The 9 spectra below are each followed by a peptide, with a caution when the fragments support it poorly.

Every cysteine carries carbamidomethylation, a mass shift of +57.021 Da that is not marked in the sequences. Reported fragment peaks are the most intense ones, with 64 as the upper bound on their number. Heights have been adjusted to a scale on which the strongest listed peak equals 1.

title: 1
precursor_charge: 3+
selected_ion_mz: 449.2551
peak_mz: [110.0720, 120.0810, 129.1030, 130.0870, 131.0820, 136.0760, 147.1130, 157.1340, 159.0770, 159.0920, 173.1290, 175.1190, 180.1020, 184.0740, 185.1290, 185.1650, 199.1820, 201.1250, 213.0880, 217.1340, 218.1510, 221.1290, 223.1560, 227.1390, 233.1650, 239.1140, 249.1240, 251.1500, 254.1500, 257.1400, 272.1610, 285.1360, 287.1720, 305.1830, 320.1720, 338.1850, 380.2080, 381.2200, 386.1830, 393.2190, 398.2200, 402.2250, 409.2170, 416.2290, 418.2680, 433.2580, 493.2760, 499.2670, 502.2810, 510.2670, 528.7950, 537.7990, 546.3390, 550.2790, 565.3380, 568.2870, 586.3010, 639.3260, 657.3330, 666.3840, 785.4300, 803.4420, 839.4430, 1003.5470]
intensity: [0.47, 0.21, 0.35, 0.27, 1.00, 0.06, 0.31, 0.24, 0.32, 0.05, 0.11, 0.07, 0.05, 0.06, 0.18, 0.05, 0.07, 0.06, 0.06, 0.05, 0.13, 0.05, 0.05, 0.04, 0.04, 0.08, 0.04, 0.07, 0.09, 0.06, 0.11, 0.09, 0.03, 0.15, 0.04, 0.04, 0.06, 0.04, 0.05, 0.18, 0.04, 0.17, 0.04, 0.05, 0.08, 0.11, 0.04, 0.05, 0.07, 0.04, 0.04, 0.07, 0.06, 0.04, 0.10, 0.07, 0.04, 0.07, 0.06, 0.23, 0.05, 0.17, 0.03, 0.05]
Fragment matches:
  110.0720 H immonium
  120.0810 F immonium
  129.1030 y1-H2O
  130.0870 y1-NH3
  131.0820 a2
  147.1130 y1
  157.1340 int(AL-CO)
  159.0770 b2
  185.1290 int(AL)
  201.1250 y2-NH3
  218.1510 y2
  221.1290 int(TF-CO)
  223.1560 int(LH-CO)
  239.1140 int(HT)
  249.1240 int(TF)
  251.1500 int(LH)
  254.1500 b3-H2O
  272.1610 b3
  287.1720 y3-H2O
  305.1830 y3
  320.1720 int(SLH-H2O)
  338.1850 int(SLH)
  386.1830 int(HTF)
  393.2190 y7-H2O(2+)
  402.2250 y7(2+)
  409.2170 int(ASLH)
  418.2680 y4
  493.2760 y9-H2O(2+)
  499.2670 int(LHTF)
  502.2810 y9(2+)
  528.7950 y10-H2O(2+)
  537.7990 y10(2+)
  565.3380 y5
  666.3840 y6
  785.4300 y7-H2O
  803.4420 y7
First choice: SALASLHTFLSAK
Match probability: 99%
Competing matches: none in contention
Calculated monoisotopic mass: 1344.7402 Da; Precursor mass error: +2.5 ppm; Protein match: Uncharacterized protein (NCU07942, Q7S9X6)

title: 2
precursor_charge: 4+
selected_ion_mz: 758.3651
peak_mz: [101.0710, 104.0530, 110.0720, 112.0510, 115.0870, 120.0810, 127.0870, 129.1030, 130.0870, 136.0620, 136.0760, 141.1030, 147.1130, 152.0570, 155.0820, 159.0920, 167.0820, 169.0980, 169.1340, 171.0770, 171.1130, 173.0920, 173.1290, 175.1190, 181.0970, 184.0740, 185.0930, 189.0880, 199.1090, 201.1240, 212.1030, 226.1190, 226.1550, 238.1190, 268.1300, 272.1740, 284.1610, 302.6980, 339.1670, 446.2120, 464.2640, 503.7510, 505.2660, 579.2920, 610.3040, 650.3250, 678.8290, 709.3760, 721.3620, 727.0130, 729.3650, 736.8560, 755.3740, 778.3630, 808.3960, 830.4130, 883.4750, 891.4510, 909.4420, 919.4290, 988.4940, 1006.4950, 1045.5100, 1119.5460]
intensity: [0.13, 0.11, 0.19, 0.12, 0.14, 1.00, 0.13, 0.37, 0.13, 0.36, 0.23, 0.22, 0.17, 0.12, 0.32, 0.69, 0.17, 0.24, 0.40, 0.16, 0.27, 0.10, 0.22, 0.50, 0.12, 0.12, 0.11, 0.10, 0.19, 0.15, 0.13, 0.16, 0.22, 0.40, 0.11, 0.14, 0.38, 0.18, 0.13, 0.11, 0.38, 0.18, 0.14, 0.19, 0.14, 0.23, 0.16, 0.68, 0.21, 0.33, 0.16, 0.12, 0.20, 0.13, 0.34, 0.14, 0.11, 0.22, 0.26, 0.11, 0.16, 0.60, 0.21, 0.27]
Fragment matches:
  101.0710 Q immonium
  110.0720 H immonium
  159.0920 W immonium
  171.0770 b2-H2O
  175.1190 y1
  189.0880 b2
  284.1610 b3-H2O
  505.2660 y5
  729.3650 y7
  736.8560 y15(2+)
  830.4130 y8
  919.4290 y18(2+)
  1045.5100 y10
First choice: TSLWPNGRPPSIAT(+79.97)PSATASQTSHASTAR
Match probability: 65%
Competing matches: TSLWPNGRPPS(+79.97)IATPSATASQTSHASTAR 10%; TS(+79.97)LWPNGRPPSIATPSATASQTSHASTAR 5%
Same sequence; the site is what is uncertain.
Protein match: Uncharacterized protein (NCU00241, Q7RZX0)

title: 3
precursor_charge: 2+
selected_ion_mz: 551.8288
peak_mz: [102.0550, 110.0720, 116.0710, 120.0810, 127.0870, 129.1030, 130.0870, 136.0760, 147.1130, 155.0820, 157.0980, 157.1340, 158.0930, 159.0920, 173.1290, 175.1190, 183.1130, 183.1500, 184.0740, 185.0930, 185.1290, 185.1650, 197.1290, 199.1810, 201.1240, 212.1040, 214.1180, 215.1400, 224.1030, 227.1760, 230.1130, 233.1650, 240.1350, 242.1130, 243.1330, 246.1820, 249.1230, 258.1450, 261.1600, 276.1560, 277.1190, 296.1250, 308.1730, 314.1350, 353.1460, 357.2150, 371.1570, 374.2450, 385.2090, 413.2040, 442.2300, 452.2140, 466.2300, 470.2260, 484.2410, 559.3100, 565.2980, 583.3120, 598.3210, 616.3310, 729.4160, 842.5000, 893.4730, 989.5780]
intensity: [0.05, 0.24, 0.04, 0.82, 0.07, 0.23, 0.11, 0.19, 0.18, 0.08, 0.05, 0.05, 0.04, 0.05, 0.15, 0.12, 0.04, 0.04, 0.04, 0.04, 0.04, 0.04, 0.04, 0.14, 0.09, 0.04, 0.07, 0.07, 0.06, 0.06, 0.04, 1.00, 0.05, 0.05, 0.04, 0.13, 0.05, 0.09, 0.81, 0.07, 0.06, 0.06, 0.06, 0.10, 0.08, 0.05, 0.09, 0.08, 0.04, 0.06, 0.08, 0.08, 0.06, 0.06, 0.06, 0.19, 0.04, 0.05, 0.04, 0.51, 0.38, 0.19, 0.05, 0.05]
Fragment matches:
  102.0550 E immonium
  120.0810 F immonium
  127.0870 int(GP-CO)
  129.1030 y1-H2O
  130.0870 y1-NH3
  147.1130 y1
  155.0820 int(GP)
  157.0980 int(PS-CO)
  185.0930 int(PS)
  199.1810 int(IL-CO)
  224.1030 int(GPS-H2O)
  227.1760 int(IL)
  233.1650 a2
  242.1130 int(GPS)
  246.1820 y2
  261.1600 b2
  296.1250 int(PSE-H2O)
  314.1350 int(PSE)
  357.2150 y3-H2O
  371.1570 int(GPSE)
  374.2450 b3
  413.2040 int(PSEV)
  559.3100 y5
  598.3210 y6-H2O
  616.3310 y6
  729.4160 y7
  842.5000 y8
  989.5780 y9
First choice: IFILGPSEVK
Match probability: 99%
Competing matches: none in contention
Calculated monoisotopic mass: 1101.6434 Da; Precursor mass error: -0.3 ppm; Protein match: Phosphatidylinositol transporter (NCU07320, Q7SA42)

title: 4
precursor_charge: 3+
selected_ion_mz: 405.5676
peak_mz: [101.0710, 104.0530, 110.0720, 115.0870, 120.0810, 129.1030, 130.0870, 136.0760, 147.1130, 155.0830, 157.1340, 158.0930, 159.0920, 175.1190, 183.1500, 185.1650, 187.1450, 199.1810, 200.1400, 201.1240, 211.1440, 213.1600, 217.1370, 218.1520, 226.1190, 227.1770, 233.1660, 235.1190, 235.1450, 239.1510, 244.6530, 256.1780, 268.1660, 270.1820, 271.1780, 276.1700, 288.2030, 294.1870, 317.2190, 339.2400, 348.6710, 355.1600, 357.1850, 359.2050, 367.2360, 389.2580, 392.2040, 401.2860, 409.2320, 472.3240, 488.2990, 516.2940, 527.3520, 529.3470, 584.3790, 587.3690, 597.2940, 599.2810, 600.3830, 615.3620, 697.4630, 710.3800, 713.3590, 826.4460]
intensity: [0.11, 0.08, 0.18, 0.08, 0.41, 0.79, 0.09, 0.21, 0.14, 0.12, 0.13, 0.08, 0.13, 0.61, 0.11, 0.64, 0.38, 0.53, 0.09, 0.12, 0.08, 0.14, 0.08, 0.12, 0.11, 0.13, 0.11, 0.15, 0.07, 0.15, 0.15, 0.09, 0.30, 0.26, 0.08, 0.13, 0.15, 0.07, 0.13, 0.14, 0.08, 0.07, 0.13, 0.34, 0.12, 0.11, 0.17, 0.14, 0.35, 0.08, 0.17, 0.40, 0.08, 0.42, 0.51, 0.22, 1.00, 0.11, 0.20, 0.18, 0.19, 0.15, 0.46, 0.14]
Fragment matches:
  101.0710 Q immonium
  120.0810 F immonium
  158.0930 y1-NH3
  175.1190 y1
  233.1660 a2
  348.6710 y6-NH3(2+)
  357.1850 y6(2+)
  359.2050 y3
  389.2580 b3
  599.2810 y5-NH3
  713.3590 y6
  826.4460 y7
First choice: LFKLPQEPSR
Match probability: 90%
Competing matches: none in contention
Calculated monoisotopic mass: 1213.6819 Da; Precursor mass error: -0.8 ppm; Protein match: Eukaryotic translation initiation factor 3 subunit H (eif3h, Q7S9Y9)

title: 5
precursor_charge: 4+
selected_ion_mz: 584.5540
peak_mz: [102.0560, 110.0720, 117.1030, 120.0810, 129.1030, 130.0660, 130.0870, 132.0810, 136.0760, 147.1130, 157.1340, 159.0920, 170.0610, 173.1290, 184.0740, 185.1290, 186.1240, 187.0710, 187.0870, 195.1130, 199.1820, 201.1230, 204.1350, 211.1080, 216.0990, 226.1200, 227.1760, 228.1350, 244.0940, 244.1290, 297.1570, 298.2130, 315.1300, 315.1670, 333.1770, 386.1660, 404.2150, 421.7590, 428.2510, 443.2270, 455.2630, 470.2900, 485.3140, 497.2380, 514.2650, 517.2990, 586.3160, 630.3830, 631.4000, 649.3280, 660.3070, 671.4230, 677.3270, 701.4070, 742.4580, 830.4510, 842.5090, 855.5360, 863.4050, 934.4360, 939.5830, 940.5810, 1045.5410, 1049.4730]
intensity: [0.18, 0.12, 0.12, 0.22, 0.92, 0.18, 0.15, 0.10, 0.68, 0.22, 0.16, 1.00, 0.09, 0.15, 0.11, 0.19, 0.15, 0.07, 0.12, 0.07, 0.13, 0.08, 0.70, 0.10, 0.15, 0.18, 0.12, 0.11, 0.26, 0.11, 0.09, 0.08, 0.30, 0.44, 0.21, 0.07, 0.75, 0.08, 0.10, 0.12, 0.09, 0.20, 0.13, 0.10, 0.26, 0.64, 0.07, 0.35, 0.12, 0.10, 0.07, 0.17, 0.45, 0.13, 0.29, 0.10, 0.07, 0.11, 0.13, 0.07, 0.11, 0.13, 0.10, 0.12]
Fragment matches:
  102.0560 E immonium
  129.1030 y1-H2O
  130.0870 y1-NH3
  136.0760 Y immonium
  147.1130 y1
  157.1340 int(AL-CO)
  159.0920 W immonium
  173.1290 int(IS-CO)
  185.1290 int(AL)
  186.1240 y2-H2O
  187.0710 int(AD)
  199.1820 int(LL-CO)
  201.1230 int(IS)
  204.1350 y2
  216.0990 int(SQ)
  227.1760 int(LL)
  244.0940 int(NE)
  244.1290 int(DK)
  297.1570 b3-NH3
  298.2130 int(ALL)
  315.1300 int(ANE)
  315.1670 y3-H2O
  333.1770 y3
  386.1660 int(ANEA)
  404.2150 y4
  428.2510 int(ADKI)
  443.2270 b4
  497.2380 b5-NH3
  514.2650 b5
  517.2990 y5
  630.3830 y6
  649.3280 a6
  660.3070 b6-NH3
  677.3270 b6
  830.4510 y8
  863.4050 b7
  934.4360 b8
  1045.5410 y10
  1049.4730 b9
First choice: KANEAYWADKISQEALLAEGK
Match probability: 99%
Competing matches: none in contention
Calculated monoisotopic mass: 2334.1856 Da; Precursor mass error: +0.6 ppm; Protein match: 5-methyltetrahydropteroyltriglutamate--homocysteine S-methyltransferase (met-8, Q1K5P6)

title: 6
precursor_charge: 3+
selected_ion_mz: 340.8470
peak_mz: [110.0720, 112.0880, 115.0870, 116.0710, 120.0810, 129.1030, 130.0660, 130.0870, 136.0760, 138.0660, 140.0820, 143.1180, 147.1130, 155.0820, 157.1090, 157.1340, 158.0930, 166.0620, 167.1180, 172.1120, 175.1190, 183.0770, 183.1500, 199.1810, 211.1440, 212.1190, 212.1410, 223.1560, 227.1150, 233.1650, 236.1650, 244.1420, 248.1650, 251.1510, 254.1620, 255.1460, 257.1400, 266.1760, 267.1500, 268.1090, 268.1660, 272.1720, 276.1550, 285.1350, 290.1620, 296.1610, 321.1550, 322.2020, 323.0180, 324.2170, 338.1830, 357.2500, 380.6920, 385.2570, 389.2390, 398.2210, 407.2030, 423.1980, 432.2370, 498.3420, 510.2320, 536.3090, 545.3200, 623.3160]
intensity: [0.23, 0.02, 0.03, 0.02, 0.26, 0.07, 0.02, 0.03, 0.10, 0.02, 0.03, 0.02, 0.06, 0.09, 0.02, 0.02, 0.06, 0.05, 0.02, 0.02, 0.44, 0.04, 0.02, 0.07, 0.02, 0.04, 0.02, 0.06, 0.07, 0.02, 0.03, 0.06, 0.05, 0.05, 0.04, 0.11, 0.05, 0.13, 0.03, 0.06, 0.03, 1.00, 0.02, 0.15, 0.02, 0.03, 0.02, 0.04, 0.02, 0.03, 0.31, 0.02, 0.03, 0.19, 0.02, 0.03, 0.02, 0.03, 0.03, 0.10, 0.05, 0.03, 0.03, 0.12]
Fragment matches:
  110.0720 H immonium
  112.0880 R-NH3 immonium
  120.0810 F immonium
  136.0760 Y immonium
  157.1090 y1-H2O
  158.0930 y1-NH3
  175.1190 y1
  233.1650 a2
  321.1550 y2-NH3
  338.1830 y2
  380.6920 y6(2+)
  398.2210 b3
  423.1980 int(HLGD)
  510.2320 y4
  623.3160 y5
First choice: IFHLGDYR
Match probability: 99%
Competing matches: none in contention
Calculated monoisotopic mass: 1019.5189 Da; Precursor mass error: +0.3 ppm; Protein match: 6-phosphofructo-2-kinase/fructose-2, 6-bisphosphatase (NCU01178, V5IMV9)

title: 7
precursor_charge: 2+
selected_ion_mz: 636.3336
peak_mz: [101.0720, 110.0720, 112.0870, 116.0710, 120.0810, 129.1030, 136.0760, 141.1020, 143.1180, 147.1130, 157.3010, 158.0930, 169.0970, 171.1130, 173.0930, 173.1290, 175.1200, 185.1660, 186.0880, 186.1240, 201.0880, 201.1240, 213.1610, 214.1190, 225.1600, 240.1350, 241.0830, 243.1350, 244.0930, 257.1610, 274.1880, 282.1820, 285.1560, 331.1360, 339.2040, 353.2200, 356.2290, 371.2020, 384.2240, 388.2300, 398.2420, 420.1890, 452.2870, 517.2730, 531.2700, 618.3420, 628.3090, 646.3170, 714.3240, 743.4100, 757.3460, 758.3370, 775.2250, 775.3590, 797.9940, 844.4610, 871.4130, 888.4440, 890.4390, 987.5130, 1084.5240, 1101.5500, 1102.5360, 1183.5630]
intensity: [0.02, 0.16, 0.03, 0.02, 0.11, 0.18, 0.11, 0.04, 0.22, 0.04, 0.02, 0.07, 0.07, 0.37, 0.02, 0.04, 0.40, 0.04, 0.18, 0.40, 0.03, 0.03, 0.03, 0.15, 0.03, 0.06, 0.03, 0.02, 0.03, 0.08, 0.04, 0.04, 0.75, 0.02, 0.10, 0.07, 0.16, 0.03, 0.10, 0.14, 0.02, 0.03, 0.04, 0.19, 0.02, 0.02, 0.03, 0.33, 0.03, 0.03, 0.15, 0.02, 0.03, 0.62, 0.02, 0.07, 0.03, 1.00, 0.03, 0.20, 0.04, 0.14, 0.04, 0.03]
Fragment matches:
  112.0870 R-NH3 immonium
  143.1180 a2
  158.0930 y1-NH3
  171.1130 b2
  175.1200 y1
  185.1660 int(VI-CO)
  186.0880 int(AN)
  186.1240 int(NV-CO)
  213.1610 int(VI)
  214.1190 int(NV)
  243.1350 int(IE)
  244.0930 int(EN)
  257.1610 a3
  274.1880 y2
  285.1560 b3
  356.2290 a4
  371.2020 y3-NH3
  384.2240 b4
  388.2300 y3
  398.2420 int(ANVI)
  517.2730 y4
  628.3090 y5-H2O
  646.3170 y5
  757.3460 y6-H2O
  758.3370 y6-NH3
  775.3590 y6
  871.4130 y7-NH3
  888.4440 y7
  987.5130 y8
  1084.5240 y9-NH3
  1101.5500 y9
First choice: VANVIEEENVR
Match probability: 99%
Competing matches: none in contention
Calculated monoisotopic mass: 1270.6517 Da; Precursor mass error: +0.7 ppm; Protein match: Topisomerase II associated protein (NCU06540, Q7S9I6)

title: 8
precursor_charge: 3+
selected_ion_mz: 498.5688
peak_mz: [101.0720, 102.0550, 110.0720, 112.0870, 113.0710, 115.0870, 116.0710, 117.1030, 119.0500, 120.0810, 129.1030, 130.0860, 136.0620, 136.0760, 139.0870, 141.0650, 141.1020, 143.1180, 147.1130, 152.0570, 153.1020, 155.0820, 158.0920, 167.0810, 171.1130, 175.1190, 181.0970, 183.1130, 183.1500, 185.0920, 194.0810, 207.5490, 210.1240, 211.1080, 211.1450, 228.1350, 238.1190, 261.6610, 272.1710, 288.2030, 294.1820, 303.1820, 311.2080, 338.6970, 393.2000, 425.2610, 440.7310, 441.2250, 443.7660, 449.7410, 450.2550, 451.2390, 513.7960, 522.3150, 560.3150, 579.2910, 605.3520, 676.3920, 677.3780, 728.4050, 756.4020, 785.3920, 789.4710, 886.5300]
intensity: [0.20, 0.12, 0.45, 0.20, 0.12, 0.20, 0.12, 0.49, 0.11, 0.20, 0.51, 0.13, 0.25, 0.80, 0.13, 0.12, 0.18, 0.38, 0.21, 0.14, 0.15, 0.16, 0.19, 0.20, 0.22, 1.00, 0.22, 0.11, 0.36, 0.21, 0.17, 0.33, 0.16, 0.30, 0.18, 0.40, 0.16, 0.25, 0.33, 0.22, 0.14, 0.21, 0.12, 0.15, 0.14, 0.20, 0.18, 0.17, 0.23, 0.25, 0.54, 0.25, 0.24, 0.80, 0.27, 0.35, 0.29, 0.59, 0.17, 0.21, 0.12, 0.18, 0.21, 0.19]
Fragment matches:
  101.0720 Q immonium
  110.0720 H immonium
  112.0870 R-NH3 immonium
  158.0920 y1-NH3
  175.1190 y1
  210.1240 b2-H2O
  211.1080 b2-NH3
  228.1350 b2
  261.6610 y4(2+)
  288.2030 y2
  303.1820 y5-H3PO4(2+)
  338.6970 y6-H3PO4(2+)
  425.2610 y3
  443.7660 y8-H3PO4(2+)
  522.3150 y4
  605.3520 y5-H3PO4
  676.3920 y6-H3PO4
  789.4710 y7-H3PO4
  886.5300 y8-H3PO4
First choice: VQTT(+79.97)PLAT(+79.97)PHLR
Match probability: 75%
Competing matches: VQT(+79.97)TPLAT(+79.97)PHLR 25%
Same sequence; the site is what is uncertain.
Protein match: Uncharacterized protein (NCU07192, Q1K5V2)

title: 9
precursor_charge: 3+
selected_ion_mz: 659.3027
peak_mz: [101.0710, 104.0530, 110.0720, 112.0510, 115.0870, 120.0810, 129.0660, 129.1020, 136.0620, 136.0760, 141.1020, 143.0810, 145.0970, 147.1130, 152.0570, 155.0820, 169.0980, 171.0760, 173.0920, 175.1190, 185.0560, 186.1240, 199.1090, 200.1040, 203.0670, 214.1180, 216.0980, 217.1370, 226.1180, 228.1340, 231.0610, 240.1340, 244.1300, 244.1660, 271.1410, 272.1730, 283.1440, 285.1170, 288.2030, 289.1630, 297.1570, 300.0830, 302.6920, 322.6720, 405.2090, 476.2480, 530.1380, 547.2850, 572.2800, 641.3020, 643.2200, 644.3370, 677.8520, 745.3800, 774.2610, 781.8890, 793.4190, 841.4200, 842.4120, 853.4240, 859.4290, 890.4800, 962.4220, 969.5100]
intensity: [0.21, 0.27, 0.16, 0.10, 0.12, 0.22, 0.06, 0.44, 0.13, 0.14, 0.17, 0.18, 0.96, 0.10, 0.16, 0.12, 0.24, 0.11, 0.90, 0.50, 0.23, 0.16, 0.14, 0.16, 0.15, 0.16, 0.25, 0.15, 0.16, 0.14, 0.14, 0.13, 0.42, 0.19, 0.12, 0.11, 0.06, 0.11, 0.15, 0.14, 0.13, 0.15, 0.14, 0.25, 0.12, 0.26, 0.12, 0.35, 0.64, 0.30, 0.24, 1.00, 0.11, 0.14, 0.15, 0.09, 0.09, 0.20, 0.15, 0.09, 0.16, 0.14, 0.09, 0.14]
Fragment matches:
  110.0720 H immonium
  145.0970 a2
  155.0820 b2-H2O
  173.0920 b2
  175.1190 y1
  200.1040 int(AAG)
  214.1180 int(AAA)
  226.1180 b3-H2O
  244.1300 b3
  271.1410 int(AAAG)
  289.1630 y2
  297.1570 b4-H2O
  572.2800 y5
  641.3020 y6-H2O
  781.8890 y16-H3PO4(2+)
  969.5100 y9-H3PO4
First choice: TAAAGAAAAHDS(+79.97)LKSPGENR picked at isotope +1
Match probability: 75%
Competing matches: none in contention

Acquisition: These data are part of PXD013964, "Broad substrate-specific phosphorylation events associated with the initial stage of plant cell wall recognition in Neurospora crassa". Organism: Neurospora crassa. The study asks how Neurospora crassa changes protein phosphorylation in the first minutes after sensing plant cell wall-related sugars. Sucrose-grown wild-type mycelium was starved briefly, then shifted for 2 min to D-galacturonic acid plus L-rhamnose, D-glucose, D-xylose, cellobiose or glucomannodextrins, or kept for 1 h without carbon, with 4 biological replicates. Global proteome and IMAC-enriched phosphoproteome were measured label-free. Proteolysis was carried out with trypsin. Instrument | Q Exactive.